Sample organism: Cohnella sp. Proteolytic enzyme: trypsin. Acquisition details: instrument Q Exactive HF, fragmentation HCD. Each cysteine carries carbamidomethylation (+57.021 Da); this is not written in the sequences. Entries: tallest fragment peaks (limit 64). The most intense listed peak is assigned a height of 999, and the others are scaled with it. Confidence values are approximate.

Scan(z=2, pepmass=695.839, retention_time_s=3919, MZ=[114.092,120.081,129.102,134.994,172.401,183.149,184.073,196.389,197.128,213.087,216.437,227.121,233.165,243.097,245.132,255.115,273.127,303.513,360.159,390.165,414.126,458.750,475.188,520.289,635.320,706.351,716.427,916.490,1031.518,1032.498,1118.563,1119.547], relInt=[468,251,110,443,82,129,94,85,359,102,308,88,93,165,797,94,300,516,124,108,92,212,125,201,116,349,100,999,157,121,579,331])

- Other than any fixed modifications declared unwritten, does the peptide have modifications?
  Yes, the following: acetylation on the N-terminus.

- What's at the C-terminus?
  Arginine, i.e. R.

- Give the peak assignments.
  520.289 [y4] | 635.320 [y5 +D] | 706.351 [y6 +A] | 916.490 [y8 +PI] | 458.750 [y8 2+] | 1031.518 [y9 +D] | 1118.563 [y10 +S] | 273.127 [b2 +[Acetyl]-VM] | 360.159 [b3 +S] | 475.188 [b4 +D] | 255.115 [b2-H2O] | 114.092 [a1] | 245.132 [a2] | 213.087 [internal DP]

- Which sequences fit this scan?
  [Acetyl]-VMSDPIADMLTR - firm

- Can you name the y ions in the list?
  y4, y5, y6, y8, y9 and y10.